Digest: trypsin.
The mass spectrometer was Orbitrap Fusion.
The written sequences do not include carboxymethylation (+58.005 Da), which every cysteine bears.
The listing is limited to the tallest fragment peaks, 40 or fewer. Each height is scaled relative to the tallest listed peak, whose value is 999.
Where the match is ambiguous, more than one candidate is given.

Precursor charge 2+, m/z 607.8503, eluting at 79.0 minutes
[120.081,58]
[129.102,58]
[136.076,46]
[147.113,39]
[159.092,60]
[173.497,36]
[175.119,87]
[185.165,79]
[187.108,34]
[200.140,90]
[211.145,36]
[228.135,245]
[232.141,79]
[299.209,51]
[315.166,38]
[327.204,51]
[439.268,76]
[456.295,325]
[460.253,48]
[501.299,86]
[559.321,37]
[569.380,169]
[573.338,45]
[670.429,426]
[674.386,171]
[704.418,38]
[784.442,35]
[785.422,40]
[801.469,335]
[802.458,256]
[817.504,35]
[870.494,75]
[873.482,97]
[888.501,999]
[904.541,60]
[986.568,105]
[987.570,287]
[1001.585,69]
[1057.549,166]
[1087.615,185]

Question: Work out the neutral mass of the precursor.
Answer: Mass (neutral) 1213.686 Da, computed as (m/z − 1.00728) × 2.

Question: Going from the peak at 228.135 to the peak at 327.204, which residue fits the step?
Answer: The gap equals 99.069 and corresponds to valine (V), which has a residue mass of 99.068.

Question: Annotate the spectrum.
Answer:
y1 +R 175.119
y4 +PIA 456.295
y5 +L 569.380
y6 +T 670.429
y7 +M 801.469
y8 +S 888.501
y9 +V 987.570
b3 +GGI 228.135
b4 +V 327.204
y4-17 439.268
y7-17 784.442
y8-18 870.494
a3 200.140
a4 299.209
int. VS 187.108
int. LP 211.145

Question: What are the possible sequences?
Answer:
1. GGIVSMTLPIAR (high)

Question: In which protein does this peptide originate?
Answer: 3-hydroxyacyl-CoA dehydrogenase type-2 (HSD17B10, A0A8D1WB63), residues 205 to 216.

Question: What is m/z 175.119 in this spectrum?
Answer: Peak m/z 175.119 -> y1: the last residue (R), charge 1+.

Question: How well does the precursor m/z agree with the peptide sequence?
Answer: Calc. m/z 607.8499, error +0.6 ppm.

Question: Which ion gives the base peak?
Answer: It is y8 at m/z 888.501: the last 8 residues (SMTLPIAR), charge 1+.